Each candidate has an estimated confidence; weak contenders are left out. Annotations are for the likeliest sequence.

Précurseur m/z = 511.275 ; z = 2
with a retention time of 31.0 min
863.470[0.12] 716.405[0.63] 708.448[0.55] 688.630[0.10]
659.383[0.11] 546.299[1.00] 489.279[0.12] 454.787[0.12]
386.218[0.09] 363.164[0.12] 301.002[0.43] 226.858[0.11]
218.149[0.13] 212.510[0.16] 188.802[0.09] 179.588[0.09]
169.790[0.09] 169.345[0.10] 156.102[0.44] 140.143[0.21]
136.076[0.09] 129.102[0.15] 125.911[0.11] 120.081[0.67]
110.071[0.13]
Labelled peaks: 489.279 is y4 | 546.299 is y5 +G | 659.383 is y6 +I | 716.405 is y7 +G | 863.470 is y8 +F | 363.164 is b4 | 120.081 is imm. F
Sequences that fit:
- TGFGIGGGK[Lactyl]R | 90%
PTMs: lactylation on K9 | Molecular formula: C44H72N14O14 | Backbone bonds with an ion: 5 of 9 | Residues whose order the peaks leave open: T1-G2, G7-R10

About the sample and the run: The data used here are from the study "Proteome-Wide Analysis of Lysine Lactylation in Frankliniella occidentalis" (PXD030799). Species sampled: Frankliniella sp. BIOUG14947-G11. Sample details: material: whole insect; extract: anti-lactyllysine immunoaffinity enrichment. Enzymatic digestion was performed using trypsin. Recorded with HCD fragmentation (instrument: Q Exactive HF).